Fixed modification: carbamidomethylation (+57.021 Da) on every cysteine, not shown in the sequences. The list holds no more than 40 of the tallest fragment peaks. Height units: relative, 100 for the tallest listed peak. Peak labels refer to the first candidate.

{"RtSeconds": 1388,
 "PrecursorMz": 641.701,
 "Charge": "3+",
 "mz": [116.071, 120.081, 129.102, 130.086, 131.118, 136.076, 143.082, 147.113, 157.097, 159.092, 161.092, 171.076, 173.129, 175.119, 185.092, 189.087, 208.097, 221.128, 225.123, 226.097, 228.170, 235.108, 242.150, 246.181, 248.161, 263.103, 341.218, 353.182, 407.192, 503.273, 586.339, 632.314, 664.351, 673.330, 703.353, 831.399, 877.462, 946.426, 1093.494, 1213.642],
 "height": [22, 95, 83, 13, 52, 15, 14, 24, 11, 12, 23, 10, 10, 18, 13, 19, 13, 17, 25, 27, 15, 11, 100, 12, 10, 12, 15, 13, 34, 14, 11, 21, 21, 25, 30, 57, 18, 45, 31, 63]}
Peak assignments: {"147.113": "y1 +K", "246.181": "y2 +V", "1213.642": "y11", "242.150": "b2 +LQ", "129.102": "y1-18", "130.086": "y1-17", "228.170": "y2-18", "225.123": "b2-17", "341.218": "internal-LQV"}
Rank 1: LQLQVKPSANDQELLVK
Match probability: 90%
Not ruled out: none
Mods: none; Elemental formula: C85H147N23O27; Calculated monoisotopic mass: 1922.0837 Da; Protein match: BPI fold-containing family B member 1 (BPIFB1, Q8TDL5); Location: 95-111; Protein's organism: Homo sapiens; Neutral mass: 1922.081 Da; Termini: one end was not made by the enzyme

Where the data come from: Species of origin: Homo sapiens. Experimental condition: material: sputum. Proteolysis was carried out with trypsin. The instrument in this experiment was Q Exactive HF.